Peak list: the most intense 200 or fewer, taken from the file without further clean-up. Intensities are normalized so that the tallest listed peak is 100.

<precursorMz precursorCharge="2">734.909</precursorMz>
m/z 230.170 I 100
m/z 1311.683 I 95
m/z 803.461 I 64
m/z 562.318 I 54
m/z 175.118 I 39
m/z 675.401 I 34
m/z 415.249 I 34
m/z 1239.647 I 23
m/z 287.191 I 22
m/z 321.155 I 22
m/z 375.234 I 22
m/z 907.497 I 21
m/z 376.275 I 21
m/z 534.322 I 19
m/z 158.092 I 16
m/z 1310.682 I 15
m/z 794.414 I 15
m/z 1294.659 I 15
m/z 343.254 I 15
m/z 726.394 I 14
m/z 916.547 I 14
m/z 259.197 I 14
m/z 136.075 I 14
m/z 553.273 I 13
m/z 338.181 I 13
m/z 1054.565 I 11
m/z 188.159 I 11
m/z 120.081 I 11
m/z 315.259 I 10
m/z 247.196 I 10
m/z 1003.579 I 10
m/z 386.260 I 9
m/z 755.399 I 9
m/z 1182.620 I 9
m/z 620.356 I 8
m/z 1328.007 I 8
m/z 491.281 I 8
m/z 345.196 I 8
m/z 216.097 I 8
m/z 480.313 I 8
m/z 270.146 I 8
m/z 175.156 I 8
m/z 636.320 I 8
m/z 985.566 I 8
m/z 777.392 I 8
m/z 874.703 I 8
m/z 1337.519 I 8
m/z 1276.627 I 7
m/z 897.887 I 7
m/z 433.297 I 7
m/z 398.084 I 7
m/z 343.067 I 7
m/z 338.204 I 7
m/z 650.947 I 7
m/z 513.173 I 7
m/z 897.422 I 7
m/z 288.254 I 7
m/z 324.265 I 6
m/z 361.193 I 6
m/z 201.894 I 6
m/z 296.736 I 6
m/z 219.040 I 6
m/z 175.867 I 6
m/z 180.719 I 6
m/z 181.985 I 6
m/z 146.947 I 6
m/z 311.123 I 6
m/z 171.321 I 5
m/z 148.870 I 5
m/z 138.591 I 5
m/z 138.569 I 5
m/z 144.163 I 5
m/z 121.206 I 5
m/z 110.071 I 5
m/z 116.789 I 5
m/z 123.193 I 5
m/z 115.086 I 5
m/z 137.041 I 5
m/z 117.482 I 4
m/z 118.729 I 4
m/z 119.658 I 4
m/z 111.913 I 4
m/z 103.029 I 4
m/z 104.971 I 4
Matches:
* [TMT6plex]-GQFLQLSQYR (confidence 0.99)
Molecular formula: C64[13C]4H106N17[15N]O18
Monoisotopic mass: 1467.8037 Da
Intensity explained: 52%
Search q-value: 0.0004
Measured neutral mass: 1467.803 Da
Residues the ladder does not order: none
Matched peaks: 120.081 is immonium F | 136.075 is immonium Y | 158.092 is y1-NH3 | 175.118 is y1 | 216.097 is int. SQ | 230.170 is tag ion | 259.197 is a1 | 287.191 is b1 | 321.155 is y2-NH3 | 338.181 is y2 | 415.249 is b2 | 534.322 is a3 | 553.273 is y4 | 562.318 is b3 | 675.401 is b4 | 726.394 is prec-NH3++ | 777.392 is y6-NH3 | 794.414 is y6 | 803.461 is b5 | 907.497 is y7 | 916.547 is b6 | 985.566 is b7-H2O | 1003.579 is b7 | 1054.565 is y8 | 1182.620 is y9

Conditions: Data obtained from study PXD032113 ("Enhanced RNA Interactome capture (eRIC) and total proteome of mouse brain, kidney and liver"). Sample species: Mus musculus. Conditions of this sample: strain: C57BL/6J; genotype: wild type. Protease used: trypsin. The instrument used was Orbitrap Fusion Lumos.